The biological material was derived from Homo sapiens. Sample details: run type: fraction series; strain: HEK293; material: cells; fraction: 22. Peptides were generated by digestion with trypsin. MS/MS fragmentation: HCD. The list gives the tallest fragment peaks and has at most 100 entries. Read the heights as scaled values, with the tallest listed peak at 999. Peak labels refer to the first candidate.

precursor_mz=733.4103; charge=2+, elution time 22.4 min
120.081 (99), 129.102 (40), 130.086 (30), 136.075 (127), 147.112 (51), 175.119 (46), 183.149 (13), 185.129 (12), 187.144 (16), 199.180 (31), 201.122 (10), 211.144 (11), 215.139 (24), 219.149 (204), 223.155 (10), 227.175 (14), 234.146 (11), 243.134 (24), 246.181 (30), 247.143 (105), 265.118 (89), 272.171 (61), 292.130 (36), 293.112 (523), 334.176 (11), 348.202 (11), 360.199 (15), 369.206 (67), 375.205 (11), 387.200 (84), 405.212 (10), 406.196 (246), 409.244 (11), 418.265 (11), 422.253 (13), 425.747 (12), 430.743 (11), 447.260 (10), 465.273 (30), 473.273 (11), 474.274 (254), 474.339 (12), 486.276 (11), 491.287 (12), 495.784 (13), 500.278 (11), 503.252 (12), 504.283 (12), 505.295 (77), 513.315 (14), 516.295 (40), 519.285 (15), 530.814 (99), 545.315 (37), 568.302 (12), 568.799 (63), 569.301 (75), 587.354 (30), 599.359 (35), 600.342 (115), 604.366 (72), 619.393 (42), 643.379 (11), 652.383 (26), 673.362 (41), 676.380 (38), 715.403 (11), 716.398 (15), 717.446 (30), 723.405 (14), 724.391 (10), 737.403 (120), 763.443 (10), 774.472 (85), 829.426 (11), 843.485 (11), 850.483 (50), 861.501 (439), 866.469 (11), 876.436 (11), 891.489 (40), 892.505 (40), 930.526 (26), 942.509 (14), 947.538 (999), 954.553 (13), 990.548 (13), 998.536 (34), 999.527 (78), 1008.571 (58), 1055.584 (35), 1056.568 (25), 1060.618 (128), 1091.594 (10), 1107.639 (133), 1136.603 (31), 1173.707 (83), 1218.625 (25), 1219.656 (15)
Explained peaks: 175.12: y1 +R; 272.17: y2 +P; 513.32: y4 +QI; 600.34: y5 +S; 737.40: y6 +H; 369.21: y6 2+; 850.48: y7 +L; 425.75: y7 2+; 947.54: y8 +P; 474.27: y8 2+; 1060.62: y9 +L; 530.81: y9 2+; 1173.71: y10 +I; 587.35: y10 2+; 293.11: b2 +YQ(deam); 406.20: b3 +I; 519.29: b4 +L; 866.47: b7 +PLH; 360.20: y6-H2O 2+; 465.27: y8-H2O 2+; 265.12: a2; 491.29: a4; 183.15: int LP-CO; 199.18: int IL-CO; 211.14: int LP; 215.14: int Q(deam)I-CO; 227.18: int IL; 243.13: int Q(deam)I; 348.20: int PLH; 676.38: int PLHSQI; 136.08: Y immonium
Call: YQ(deam)ILPLHSQIPR
Estimated probability: 0.99
PTMs: deamidation on Q2
Formula: C68H108N18O18
Calculated monoisotopic mass: 1464.8089 Da
Error: -1.9 ppm
Share of listed intensity explained: 55%
Cleavages seen: 9 of 11
Protein's organism: Homo sapiens
Order not fixed by the main ion series: Y1-Q2, Q9-I10